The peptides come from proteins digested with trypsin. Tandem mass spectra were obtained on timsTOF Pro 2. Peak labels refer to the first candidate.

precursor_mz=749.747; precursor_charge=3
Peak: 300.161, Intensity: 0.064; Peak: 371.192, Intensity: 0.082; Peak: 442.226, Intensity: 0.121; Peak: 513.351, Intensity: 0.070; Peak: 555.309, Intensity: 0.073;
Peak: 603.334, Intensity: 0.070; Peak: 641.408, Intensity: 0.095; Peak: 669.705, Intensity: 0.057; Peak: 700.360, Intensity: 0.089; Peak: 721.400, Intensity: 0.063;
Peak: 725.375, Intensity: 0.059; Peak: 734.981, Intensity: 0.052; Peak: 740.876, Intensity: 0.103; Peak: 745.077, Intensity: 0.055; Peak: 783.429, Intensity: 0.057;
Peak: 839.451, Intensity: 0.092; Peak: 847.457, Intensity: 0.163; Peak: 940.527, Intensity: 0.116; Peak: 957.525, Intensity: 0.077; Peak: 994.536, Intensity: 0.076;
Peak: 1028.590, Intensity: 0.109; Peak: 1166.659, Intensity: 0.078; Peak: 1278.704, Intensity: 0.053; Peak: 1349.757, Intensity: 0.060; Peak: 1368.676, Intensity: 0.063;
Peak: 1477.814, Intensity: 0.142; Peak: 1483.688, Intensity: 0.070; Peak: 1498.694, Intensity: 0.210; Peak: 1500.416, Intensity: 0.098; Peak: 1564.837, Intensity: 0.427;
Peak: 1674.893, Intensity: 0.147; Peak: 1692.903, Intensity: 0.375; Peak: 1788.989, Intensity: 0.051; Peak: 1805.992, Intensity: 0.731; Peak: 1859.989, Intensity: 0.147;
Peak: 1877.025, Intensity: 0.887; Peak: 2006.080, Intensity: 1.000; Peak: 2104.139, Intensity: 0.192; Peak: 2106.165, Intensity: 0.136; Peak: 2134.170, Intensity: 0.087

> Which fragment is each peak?
513.35 y4
641.41 y5
957.53 y8
1028.59 y9
1278.70 y11
1349.76 y12
1477.81 y13
1564.84 y14
1692.90 y15
1805.99 y16
1877.03 y17
2006.08 y18
371.19 b4
442.23 b5
555.31 b6
940.53 y8-17
1674.89 y15-18
1788.99 y16-17
1859.99 y17-17
994.54 y18-18^2+

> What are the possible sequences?
AAVEALQSQALHATSQQPLRK
Match probability: 99%

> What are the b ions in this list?
b4, b5 and b6.

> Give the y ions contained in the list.
y4, y5, y8, y9, y11, y12, y13, y14, y15, y16, y17 and y18.

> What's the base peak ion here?
The ion y18 gives the peak at m/z 2006.080; it corresponds to the last 18 residues (EALQSQALHATSQQPLRK), charge 1+.